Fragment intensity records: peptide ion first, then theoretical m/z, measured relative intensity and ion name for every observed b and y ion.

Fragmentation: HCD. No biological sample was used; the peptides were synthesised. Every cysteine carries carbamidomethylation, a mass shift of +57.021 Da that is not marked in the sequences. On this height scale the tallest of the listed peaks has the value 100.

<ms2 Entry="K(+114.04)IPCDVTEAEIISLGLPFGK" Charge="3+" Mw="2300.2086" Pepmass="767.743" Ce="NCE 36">
<mz>147.113 204.134 351.203 356.229 364.673 448.255 464.731 529.253 561.340 564.771 618.361 629.293 728.340 731.445 818.477 827.408 928.456 931.561 1044.645 1057.498 1128.535 1173.688 1257.578 1370.662</mz>
<abundance>2 20 12 21 1 100 2 4 9 3 29 2 5 11 29 7 4 19 4 5 6 2 14 3</abundance>
<assignment>"y1" "y2" "y3" "b2" "b5 2+" "y4" "b7 2+" "b8 2+" "y5" "b9 2+" "y6" "b10 2+" "b5" "y7" "y8" "b6" "b7" "y9" "y10" "b8" "b9" "y11" "b10" "b11"</assignment>
</ms2>

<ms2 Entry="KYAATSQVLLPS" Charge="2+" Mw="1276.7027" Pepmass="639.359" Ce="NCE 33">
<mz>203.103 316.187 425.227 434.240 535.287 750.378 849.446 962.531 1075.615</mz>
<abundance>100 4 2 1 1 4 7 6 4</abundance>
<assignment>"y2" "y3" "b8 2+" "b4" "b5" "b7" "b8" "b9" "b10"</assignment>
</ms2>

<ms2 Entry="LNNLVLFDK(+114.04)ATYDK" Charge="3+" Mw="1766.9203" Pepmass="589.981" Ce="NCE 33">
<mz>147.113 228.134 262.140 342.177 420.217 425.203 455.261 526.251 551.264 554.330 597.288 607.806 667.414 713.882 839.426 954.453 1101.521 1214.605 1313.674</mz>
<abundance>45 99 35 91 11 42 20 66 25 14 64 20 15 11 41 83 90 100 41</abundance>
<assignment>"y1" "b2" "y2" "b3" "y6 2+" "y3" "b4" "y4" "y8 2+" "b5" "y5" "y9 2+" "b6" "y11 2+" "y6" "y7" "y8" "y9" "y10"</assignment>
</ms2>

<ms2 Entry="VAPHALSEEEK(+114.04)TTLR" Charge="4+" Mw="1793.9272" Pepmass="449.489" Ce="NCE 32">
<mz>171.113 175.119 203.116 288.203 366.722 389.251 405.224 431.243 476.262 490.298 495.764 509.930 540.946 542.281 560.286 589.346 603.802 660.344 695.862 732.436 861.479 934.463 990.521 1119.564 1206.596 1319.680</mz>
<abundance>19 17 1 9 7 35 3 3 5 100 1 4 2 6 2 3 6 2 2 21 12 3 6 2 5 2</abundance>
<assignment>"b2" "y1" "b4 2+" "y2" "y5 2+" "y3" "b4" "y6 2+" "b5" "y4" "y7 2+" "y12 3+" "b14 3+" "y13 3+" "y8 2+" "b6" "y9 2+" "y10 2+" "y11 2+" "y5" "y6" "b9" "y7" "y8" "y9" "y10"</assignment>
</ms2>

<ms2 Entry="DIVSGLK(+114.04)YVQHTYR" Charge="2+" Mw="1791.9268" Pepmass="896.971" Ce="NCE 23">
<mz>175.119 229.118 328.187 338.182 439.230 472.240 576.289 585.324 604.812 661.354 689.865 704.347 733.381 782.915 803.416 827.462 839.457 966.479 990.525 1089.594 1208.617 1217.652 1354.711 1378.723 1465.755</mz>
<abundance>13 18 13 8 12 8 31 12 15 7 25 36 100 53 25 19 28 45 10 16 31 13 13 15 20</abundance>
<assignment>"y1" "b2" "b3" "y2" "y3" "b5" "y4" "b6" "y8 2+" "y9 2+" "y10 2+" "y5" "y11 2+" "y12 2+" "y6" "b7" "y13 2+" "y7" "b8" "b9" "y8" "b10" "b11" "y10" "y11"</assignment>
</ms2>

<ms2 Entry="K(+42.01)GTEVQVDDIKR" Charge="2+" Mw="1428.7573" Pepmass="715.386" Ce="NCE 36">
<mz>175.119 228.134 303.214 329.182 416.298 458.225 531.325 646.352 745.420 873.479 972.547 1101.590 1202.638 1259.659</mz>
<abundance>60 83 13 56 57 21 56 43 64 100 92 49 36 54</abundance>
<assignment>"y1" "b2" "y2" "b3" "y3" "b4" "y4" "y5" "y6" "y7" "y8" "y9" "y10" "y11"</assignment>
</ms2>

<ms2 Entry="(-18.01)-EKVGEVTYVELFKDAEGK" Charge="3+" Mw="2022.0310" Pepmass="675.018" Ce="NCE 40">
<mz>147.113 204.134 240.134 263.137 333.177 339.203 363.195 396.224 397.706 404.214 454.248 518.769 519.241 525.267 568.303 624.335 647.336 649.835 700.359 725.383 794.404 888.446 907.488 987.515 1036.531 1116.557 1135.599 1298.663 1399.710</mz>
<abundance>18 57 100 11 16 55 5 13 4 26 3 4 51 18 7 15 44 3 5 14 47 11 30 3 32 4 21 8 5</abundance>
<assignment>"y1" "y2" "b2" "b5 2+" "y3" "b3" "b7 2+" "b4" "y7 2+" "y4" "y8 2+" "y9 2+" "y5" "b5" "y10 2+" "b6" "y6" "y11 2+" "y12 2+" "b7" "y7" "b8" "y8" "b9" "y9" "b10" "y10" "y11" "y12"</assignment>
</ms2>

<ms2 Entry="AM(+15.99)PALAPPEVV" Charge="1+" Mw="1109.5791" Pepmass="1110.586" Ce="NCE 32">
<mz>219.080 316.133 387.170 443.250 500.254 540.303 571.291 611.340 892.514</mz>
<abundance>2 2 4 7 5 100 5 3 2</abundance>
<assignment>"b2" "b3" "b4" "y4" "b5" "y5" "b6" "y6" "y9"</assignment>
</ms2>

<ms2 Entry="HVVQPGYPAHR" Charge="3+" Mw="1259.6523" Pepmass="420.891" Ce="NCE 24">
<mz>175.119 232.634 237.135 240.638 281.161 309.672 312.178 322.169 336.203 383.215 399.206 463.236 464.262 480.268 618.336 643.331 700.353 781.399 797.405</mz>
<abundance>5 5 7 44 12 15 4 3 5 10 9 2 38 100 45 9 5 7 5</abundance>
<assignment>"y1" "b4 2+" "b2" "y4 2+" "b5 2+" "b6 2+" "y2" "y5 2+" "b3" "y3" "y7 2+" "y8 2+" "b4" "y4" "b6" "y5" "y6" "b7" "y7"</assignment>
</ms2>

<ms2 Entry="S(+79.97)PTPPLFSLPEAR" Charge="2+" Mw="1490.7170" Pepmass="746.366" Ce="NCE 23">
<mz>175.119 246.156 265.058 366.106 472.251 563.816 585.336 614.340 672.367 819.436 820.364 1020.480 1029.573 1126.625</mz>
<abundance>1 3 5 10 10 100 3 10 7 7 2 2 5 19</abundance>
<assignment>"y1" "y2" "b2" "b3" "y4" "y10 2+" "y5" "y11 2+" "y6" "y7" "b7" "b9" "y9" "y10"</assignment>
</ms2>

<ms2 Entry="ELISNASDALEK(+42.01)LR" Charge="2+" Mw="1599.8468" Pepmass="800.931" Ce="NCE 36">
<mz>175.119 243.134 288.203 356.218 443.250 458.309 587.351 628.330 700.435 771.472 886.499 973.531 1044.568 1158.611 1245.643 1358.727</mz>
<abundance>31 92 12 6 2 34 32 3 27 91 39 92 51 35 100 18</abundance>
<assignment>"y1" "b2" "y2" "b3" "b4" "y3" "y4" "b6" "y5" "y6" "y7" "y8" "y9" "y10" "y11" "y12"</assignment>
</ms2>

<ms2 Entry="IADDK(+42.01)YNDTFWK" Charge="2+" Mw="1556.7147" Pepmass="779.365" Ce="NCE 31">
<mz>147.113 185.128 300.155 333.192 415.182 480.261 572.277 581.308 585.288 613.272 629.791 696.335 722.823 748.351 810.378 862.394 973.441 977.421 1078.469 1143.547 1258.574 1373.601 1444.638</mz>
<abundance>22 41 16 53 9 26 9 36 7 2 3 22 2 4 61 1 100 2 3 26 24 47 27</abundance>
<assignment>"y1" "b2" "b3" "y2" "b4" "y3" "y8 2+" "y4" "b5" "b10 2+" "y9 2+" "y5" "y11 2+" "b6" "y6" "b7" "y7" "b8" "b9" "y8" "y9" "y10" "y11"</assignment>
</ms2>

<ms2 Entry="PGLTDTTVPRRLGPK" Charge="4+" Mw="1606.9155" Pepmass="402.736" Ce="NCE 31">
<mz>147.113 155.081 244.166 268.166 369.213 375.568 412.267 447.593 455.593 461.801 484.240 512.325 562.849 585.288 597.833 620.362 670.886 682.886</mz>
<abundance>11 20 2 11 5 8 18 3 7 16 13 51 50 4 3 45 100 2</abundance>
<assignment>"y1" "b2" "y2" "b3" "b4" "y10 3+" "y7 2+" "y12 3+" "b13 3+" "y8 2+" "b5" "y9 2+" "y10 2+" "b6" "b11 2+" "y11 2+" "y12 2+" "b13 2+"</assignment>
</ms2>